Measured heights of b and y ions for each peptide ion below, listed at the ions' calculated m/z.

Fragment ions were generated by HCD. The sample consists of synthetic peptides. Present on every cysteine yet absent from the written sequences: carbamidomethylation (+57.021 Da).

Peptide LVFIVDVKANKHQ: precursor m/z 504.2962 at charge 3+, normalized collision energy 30
147.076 11 y(1)
213.160 28 b(2)
284.135 13 y(2)
360.228 7 b(3)
363.206 2 y(6)++
412.230 2 y(3)
412.741 10 y(7)++
470.254 7 y(8)++
519.788 33 y(9)++
526.273 3 y(4)
576.330 21 y(10)++
597.310 9 y(5)
649.864 100 y(11)++
699.399 12 y(12)++
725.405 9 y(6)
824.474 6 y(7)
939.501 8 y(8)
1038.569 8 y(9)

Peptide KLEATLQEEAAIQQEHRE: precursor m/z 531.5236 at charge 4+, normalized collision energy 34
148.060 28 y(1)
242.186 8 b(2)
272.160 4 b(5)++
304.162 30 y(2)
371.229 15 b(3)
392.732 5 b(7)++
413.694 25 y(6)++
441.220 55 y(3)
442.266 20 b(4)
457.253 6 b(8)++
470.236 47 y(7)++
505.754 54 y(8)++
541.273 69 y(9)++
543.314 100 b(5)
570.263 36 y(4)
605.794 39 y(10)++
656.398 65 b(6)
670.315 47 y(11)++
698.322 72 y(5)
734.345 7 y(12)++
784.456 19 b(7)
826.380 94 y(6)
913.499 8 b(8)
939.464 35 y(7)
1010.501 20 y(8)
1081.538 8 y(9)

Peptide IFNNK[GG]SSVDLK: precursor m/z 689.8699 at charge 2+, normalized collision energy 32
147.113 63 y(1)
260.197 100 y(2)
261.160 41 b(2)
375.224 39 y(3)
445.751 4 y(7)++
474.292 12 y(4)
489.246 5 b(4)
502.772 16 y(8)++
559.794 16 y(9)++
561.324 28 y(5)
633.328 37 y(10)++
648.356 98 y(6)
731.383 10 b(5)
818.416 5 b(6)
890.494 35 y(7)
1004.516 47 b(8)
1118.580 77 y(9)
1265.648 18 y(10)